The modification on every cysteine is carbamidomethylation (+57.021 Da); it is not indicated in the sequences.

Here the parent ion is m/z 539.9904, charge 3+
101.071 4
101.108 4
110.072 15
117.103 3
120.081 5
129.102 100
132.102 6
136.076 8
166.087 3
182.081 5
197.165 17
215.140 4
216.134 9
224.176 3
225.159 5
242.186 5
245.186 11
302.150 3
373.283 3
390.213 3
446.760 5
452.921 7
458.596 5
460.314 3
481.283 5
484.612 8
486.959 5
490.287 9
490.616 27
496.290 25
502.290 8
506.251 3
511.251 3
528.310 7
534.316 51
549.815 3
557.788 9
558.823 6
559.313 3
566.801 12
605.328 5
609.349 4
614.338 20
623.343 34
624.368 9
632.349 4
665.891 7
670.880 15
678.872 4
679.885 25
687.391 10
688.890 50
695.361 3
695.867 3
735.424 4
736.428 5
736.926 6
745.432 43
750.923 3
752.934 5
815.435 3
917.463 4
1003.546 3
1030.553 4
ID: KIETSLRDSKSKLL - 99%
Mods: none; Calculated monoisotopic mass: 1616.9461 Da; Precursor mass error: +2.0 ppm; Intensity explained: 46%; Bond coverage: 9 of 13; Protein match: ELMO domain-containing protein 1 (ELMOD1, Q8N336); Taxon: Homo sapiens; Observed mass: 1616.949 Da; Specificity: one end was not made by the enzyme; Residues the ladder does not order: T4-S5, L6-S9
Fragment assignments: 534.316 (precursor-NH3(3+)); 688.890 (y12(2+)); 745.432 (y13(2+)); 623.343 (b11(2+)); 679.885 (y12-H2O(2+)); 614.338 (b11-H2O(2+)); 245.186 (y2); 687.391 (b12(2+)); 624.368 (y11(2+)); 216.134 (SK internal); 736.926 (y13-NH3(2+)); 132.102 (y1); 736.428 (y13-H2O(2+)); 242.186 (b2); 225.159 (b2-NH3); 735.424 (b13-NH3(2+)); 1030.553 (b9); 678.872 (b12-NH3(2+)); 101.108 (a1); 559.313 (b5); 373.283 (y3); 224.176 (b2-H2O); 460.314 (y4)

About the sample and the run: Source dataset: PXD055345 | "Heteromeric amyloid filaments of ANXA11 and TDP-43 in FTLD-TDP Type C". Sample species: Homo sapiens. Proteolytic enzyme: chymotrypsin. Acquisition: HCD on Q Exactive Plus.